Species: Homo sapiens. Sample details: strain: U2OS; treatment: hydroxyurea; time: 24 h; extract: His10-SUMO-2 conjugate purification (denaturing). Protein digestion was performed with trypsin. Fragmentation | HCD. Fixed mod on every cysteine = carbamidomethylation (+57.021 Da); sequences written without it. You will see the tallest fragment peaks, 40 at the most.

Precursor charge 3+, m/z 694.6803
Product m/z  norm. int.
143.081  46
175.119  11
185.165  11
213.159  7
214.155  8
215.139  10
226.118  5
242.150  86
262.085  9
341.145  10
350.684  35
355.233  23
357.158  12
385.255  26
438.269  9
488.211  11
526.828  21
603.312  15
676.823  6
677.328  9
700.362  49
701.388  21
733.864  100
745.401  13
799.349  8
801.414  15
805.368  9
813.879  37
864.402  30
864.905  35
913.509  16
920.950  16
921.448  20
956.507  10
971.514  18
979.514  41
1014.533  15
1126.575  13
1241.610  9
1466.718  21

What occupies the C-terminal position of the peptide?
Arginine (R).

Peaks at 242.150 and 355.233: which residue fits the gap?
The separation is 113.083, consistent with leucine or isoleucine (L/I) at residue mass 113.084.

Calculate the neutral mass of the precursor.
The expression (m/z − 1.00728) × 3 evaluates to 2081.019 Da.

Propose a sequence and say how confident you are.
[+43.0058]-VVITCPQDFPHCSIPLR [confident]

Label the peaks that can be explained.
143.08 [b1+], 175.12 [y1+], 185.17 [internal VI-CO], 213.16 [internal VI], 214.16 [a2+], 215.14 [internal IT], 226.12 [internal PQ], 242.15 [b2+], 262.09 [internal TC], 341.15 [internal PQD], 355.23 [b3+], 385.26 [y3+], 438.27 [b4-H2O+], 488.21 [internal PQDF], 676.82 [y11-NH3++], 677.33 [y11-NH3++ isotope], 733.86 [y12++], 745.40 [y6+], 805.37 [y13-NH3++], 813.88 [y13++], 864.40 [y14++], 864.91 [y14++ isotope], 920.95 [y15++], 921.45 [y15++ isotope], 979.51 [y8+], 1126.58 [y9+], 1241.61 [y10+], 1466.72 [y12+]

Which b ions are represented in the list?
b1, b2 and b3.